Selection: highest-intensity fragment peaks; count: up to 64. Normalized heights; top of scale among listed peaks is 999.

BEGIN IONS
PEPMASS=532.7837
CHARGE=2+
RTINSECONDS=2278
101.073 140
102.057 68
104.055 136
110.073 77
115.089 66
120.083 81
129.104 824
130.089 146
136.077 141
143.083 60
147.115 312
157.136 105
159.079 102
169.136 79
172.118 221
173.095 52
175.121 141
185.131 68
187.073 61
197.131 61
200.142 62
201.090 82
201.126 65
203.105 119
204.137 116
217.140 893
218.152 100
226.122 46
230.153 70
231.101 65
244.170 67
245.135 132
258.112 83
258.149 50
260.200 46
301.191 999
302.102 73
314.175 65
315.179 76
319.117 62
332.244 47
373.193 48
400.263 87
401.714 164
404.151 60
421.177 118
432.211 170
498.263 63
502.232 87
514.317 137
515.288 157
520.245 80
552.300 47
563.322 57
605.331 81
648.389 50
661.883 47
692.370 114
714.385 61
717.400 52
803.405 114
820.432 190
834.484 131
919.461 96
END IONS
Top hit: MIQEYVPGK
Match probability: 0.99
Other contenders: -
Modifications: none
Formula: C48H77N11O14S
Error: +14.7 ppm
Precursor neutral mass: 1063.553 Da
Order taken from the database: M1-I2
What each peak is: Imm-Q (101.07), Imm-E (102.06), Imm-M (104.06), y1-18 (129.10), y1-17 (130.09), Imm-Y (136.08), y1 (147.12), int(VP-28) (169.14), int(VP) (197.13), y2 (204.14), a2 (217.14), b2 (245.14), int(QE) (258.11), y3 (301.19), b3 (373.19), y4 (400.26), y7-18^2 (401.71), int(QEY) (421.18), int(QEYV) (520.25), y5 (563.32), y6 (692.37), y7-17 (803.41), y7 (820.43)

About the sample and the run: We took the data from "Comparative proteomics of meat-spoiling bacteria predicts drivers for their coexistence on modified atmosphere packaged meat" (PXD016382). Digestion of the proteins employed trypsin. MS2 spectra: HCD, acquired on Q Exactive HF-X.